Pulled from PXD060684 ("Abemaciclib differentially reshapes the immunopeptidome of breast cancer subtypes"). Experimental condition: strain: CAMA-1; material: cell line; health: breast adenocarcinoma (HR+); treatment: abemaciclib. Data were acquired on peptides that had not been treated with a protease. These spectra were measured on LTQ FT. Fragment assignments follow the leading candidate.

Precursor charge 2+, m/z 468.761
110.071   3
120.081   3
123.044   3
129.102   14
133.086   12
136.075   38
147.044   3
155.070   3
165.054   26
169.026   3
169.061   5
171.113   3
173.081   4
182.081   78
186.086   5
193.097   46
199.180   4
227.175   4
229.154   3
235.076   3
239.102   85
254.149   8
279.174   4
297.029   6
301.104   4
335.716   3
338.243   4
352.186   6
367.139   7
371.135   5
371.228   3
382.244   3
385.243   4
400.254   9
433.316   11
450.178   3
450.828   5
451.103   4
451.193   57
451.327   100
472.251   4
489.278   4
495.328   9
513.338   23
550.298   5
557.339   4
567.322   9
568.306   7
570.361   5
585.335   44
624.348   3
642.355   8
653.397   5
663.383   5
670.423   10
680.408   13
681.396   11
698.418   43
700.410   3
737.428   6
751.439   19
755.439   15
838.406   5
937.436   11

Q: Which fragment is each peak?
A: y1+ 182.081, y2+ 239.102, y3+ 352.186, y7+ 751.439, b2+ 186.086, b5+ 472.251, b6+ 585.335, b7+ 698.418, b8+ 755.439, b2-NH3+ 169.061, b6-H2O+ 567.322, b6-NH3+ 568.306, b7-H2O+ 680.408, b7-NH3+ 681.396, b8-H2O+ 737.428, a6+ 557.339, a7+ 670.423, IG internal 171.113, LI-CO internal 199.180, LI internal 227.175, GTLI internal 385.243, KGTL internal 400.254, Y immonium 136.075

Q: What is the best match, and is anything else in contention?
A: GQKGTLIGY
Estimated confidence: firm, 99%
Other possibilities: n/a

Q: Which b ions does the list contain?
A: b2, b5, b6, b7 and b8.

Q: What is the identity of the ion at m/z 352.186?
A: The ion observed at m/z 352.186 is y3+. It represents the last 3 residues (IGY), charge 1+.

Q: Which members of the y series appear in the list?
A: y1, y2, y3 and y7.